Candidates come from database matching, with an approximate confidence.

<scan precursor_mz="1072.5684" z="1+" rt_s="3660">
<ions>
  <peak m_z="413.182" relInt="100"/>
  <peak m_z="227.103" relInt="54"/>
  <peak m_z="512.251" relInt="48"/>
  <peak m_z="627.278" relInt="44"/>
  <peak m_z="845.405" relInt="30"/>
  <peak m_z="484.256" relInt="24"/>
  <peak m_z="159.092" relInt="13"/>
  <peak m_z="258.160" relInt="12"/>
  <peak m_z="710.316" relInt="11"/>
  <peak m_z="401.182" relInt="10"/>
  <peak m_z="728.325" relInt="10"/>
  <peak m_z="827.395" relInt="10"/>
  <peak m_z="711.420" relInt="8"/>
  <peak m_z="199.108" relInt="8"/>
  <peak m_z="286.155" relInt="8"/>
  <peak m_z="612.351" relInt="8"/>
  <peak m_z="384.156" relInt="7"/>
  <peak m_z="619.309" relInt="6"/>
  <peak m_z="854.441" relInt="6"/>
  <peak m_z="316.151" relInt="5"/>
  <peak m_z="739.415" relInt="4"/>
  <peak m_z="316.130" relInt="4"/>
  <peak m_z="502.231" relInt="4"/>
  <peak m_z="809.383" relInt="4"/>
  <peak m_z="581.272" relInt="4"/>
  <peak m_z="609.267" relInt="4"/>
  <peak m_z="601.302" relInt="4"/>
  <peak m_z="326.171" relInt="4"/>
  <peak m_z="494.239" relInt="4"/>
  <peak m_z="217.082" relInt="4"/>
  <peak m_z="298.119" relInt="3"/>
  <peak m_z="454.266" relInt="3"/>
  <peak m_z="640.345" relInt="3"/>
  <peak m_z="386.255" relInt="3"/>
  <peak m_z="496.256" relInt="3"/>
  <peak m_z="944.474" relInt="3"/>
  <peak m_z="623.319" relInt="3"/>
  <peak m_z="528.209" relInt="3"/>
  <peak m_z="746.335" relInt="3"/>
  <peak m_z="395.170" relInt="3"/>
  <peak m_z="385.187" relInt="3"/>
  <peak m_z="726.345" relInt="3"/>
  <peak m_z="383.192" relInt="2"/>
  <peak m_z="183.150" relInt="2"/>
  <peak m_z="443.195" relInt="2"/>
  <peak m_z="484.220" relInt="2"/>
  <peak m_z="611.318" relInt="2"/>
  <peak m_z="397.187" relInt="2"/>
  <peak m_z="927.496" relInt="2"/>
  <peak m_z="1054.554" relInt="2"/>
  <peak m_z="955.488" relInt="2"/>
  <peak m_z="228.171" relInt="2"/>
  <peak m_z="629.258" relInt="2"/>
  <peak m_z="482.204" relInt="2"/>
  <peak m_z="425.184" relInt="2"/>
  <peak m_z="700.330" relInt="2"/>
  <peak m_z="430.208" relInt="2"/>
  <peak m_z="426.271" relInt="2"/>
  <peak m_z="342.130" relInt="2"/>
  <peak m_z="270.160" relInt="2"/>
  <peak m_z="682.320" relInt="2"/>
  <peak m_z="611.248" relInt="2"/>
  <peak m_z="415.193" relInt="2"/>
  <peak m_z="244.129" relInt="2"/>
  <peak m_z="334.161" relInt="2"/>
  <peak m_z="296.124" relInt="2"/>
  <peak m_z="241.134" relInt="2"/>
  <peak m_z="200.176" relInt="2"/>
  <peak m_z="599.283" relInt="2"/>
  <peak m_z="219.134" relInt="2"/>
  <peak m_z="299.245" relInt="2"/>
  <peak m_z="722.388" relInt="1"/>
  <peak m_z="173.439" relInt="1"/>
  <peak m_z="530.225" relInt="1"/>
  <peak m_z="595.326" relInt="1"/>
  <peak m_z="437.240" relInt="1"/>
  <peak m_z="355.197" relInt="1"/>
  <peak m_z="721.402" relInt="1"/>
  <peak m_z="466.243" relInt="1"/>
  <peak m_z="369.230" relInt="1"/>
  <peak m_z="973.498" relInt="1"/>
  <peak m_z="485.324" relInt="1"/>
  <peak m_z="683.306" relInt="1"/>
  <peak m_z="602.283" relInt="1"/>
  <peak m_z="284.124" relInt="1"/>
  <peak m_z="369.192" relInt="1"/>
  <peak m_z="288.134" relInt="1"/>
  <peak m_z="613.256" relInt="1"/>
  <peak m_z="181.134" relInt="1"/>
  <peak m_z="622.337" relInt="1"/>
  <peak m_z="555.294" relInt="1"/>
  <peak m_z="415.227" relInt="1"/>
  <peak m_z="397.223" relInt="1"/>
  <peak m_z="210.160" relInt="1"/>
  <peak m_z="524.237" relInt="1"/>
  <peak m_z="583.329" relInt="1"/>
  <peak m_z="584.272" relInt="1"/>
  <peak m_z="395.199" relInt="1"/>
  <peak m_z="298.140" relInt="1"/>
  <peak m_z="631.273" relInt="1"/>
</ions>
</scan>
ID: KVPEWVDTV 99%
Mods: none
Calculated mass: 1071.5601 Da
Error: +1.0 ppm
Matched intensity: 21%
Cleavages seen: 7 of 8
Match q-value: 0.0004
Protein: Small ribosomal subunit protein eS19 (RPS19, P39019)
Observed mass: 1071.561 Da
Order taken from the database: P3-E4
Fragment matches:
- 219.134: y2
- 334.161: y3
- 619.309: y5
- 845.405: y7
- 944.474: y8
- 228.171: b2
- 454.266: b4
- 640.345: b5
- 739.415: b6
- 854.441: b7
- 955.488: b8
- 316.151: y3-H2O
- 601.302: y5-H2O
- 827.395: y7-H2O
- 437.240: b4-NH3
- 622.337: b5-H2O
- 623.319: b5-NH3
- 721.402: b6-H2O
- 722.388: b6-NH3
- 200.176: a2
- 426.271: a4
- 612.351: a5
- 711.420: a6
- 927.496: a8
- 1054.554: p-H2O
- 159.092: imm W

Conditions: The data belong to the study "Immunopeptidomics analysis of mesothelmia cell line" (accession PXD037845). Origin (species): Homo sapiens. HLA class I immunopeptidome of a patient-derived epithelioid mesothelioma cell line, explored to find candidate tumor antigens (cancer testis antigens, endogenous retrovirus-derived and modified peptides) for vaccines. HLA-I peptides were immunoprecipitated from one cell line and fractionated into 10 pooled RP-HPLC fractions, each analysed by LC-MS/MS. Digestion enzyme: none used. These spectra were measured on Orbitrap Fusion.